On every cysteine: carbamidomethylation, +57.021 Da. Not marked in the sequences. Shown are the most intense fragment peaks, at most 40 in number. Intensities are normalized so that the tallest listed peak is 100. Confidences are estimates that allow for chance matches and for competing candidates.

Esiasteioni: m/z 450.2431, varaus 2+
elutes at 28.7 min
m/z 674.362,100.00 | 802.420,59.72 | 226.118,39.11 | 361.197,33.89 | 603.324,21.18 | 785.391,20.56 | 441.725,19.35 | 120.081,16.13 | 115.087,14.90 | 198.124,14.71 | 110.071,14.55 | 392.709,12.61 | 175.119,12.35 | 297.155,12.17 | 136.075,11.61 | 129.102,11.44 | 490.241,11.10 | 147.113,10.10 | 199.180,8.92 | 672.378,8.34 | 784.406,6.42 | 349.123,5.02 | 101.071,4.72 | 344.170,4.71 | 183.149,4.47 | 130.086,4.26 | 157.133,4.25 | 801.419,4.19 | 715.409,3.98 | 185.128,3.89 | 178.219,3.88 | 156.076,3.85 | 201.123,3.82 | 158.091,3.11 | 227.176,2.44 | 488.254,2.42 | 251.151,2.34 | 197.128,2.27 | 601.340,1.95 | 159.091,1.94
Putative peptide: PQALEWR
Confidence in the match: 90%
Other possibilities: none in contention
Modifications: none
Formula: C41H62N12O11
Error: +6.2 ppm
Interpreted peaks: {"175.12": "y1", "361.20": "y2", "490.24": "y3", "603.32": "y4", "674.36": "y5", "802.42": "y6", "226.12": "b2", "297.16": "b3", "158.09": "y1-NH3", "344.17": "y2-NH3", "784.41": "y6-H2O", "785.39": "y6-NH3", "392.71": "y6-H2O^2", "198.12": "a2", "441.73": "precursor-NH3^2", "157.13": "int AL-CO", "185.13": "int AL", "101.07": "imm. Q", "159.09": "imm. W"}

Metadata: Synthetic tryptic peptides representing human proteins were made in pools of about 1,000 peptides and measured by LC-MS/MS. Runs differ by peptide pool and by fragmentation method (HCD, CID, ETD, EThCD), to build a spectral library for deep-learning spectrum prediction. Experimental condition: run type: standard; material: synthetic tryptic peptide pool. Precursors were fragmented using HCD; instrument: Orbitrap Fusion ETD. Sample: chemically synthesised peptides.